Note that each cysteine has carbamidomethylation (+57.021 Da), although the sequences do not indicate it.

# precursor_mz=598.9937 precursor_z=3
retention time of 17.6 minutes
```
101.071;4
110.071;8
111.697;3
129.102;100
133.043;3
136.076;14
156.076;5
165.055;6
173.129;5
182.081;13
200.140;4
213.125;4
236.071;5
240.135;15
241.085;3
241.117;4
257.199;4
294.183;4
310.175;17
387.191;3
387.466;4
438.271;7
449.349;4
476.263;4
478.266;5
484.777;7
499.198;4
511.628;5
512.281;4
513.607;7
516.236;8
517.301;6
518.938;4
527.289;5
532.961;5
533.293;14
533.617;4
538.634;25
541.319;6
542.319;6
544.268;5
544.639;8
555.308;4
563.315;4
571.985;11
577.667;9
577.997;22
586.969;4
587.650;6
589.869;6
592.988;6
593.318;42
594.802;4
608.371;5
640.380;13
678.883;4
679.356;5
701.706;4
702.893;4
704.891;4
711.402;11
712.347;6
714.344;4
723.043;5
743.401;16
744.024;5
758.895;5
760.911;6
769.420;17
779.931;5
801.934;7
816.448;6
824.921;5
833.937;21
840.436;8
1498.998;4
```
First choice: KEEEPVKKIM(ox)EKKY, probability 0.99
Mods: oxidation on M10 | Bonds covered: 11 of 13 | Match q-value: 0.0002 | Species: Homo sapiens | Precursor neutral mass: 1793.959 Da
Assignments: prec-NH3³⁺ 593.32, y13²⁺ 833.94, y2 310.18, y12²⁺ 769.42, b12²⁺ 743.40, b2-H2O 240.14, imm. Y 136.08, y10²⁺ 640.38, y1 182.08, b7 840.44, b4 516.24, b8²⁺ 484.78, y3 438.27, y8²⁺ 542.32, y12-NH3²⁺ 760.91, prec-H2O³⁺ 592.99, b9²⁺ 541.32, b6 712.35, b11²⁺ 679.36, y7²⁺ 478.27, y13-H2O²⁺ 824.92, y5 714.34, b4-NH3 499.20, y11²⁺ 704.89, b2-NH3 241.12, KK internal 257.20, b8-NH3²⁺ 476.26, b3 387.19

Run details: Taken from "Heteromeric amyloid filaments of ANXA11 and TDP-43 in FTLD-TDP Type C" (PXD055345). Sample species: Homo sapiens. Digested with chymotrypsin. Instrument: Q Exactive Plus, HCD.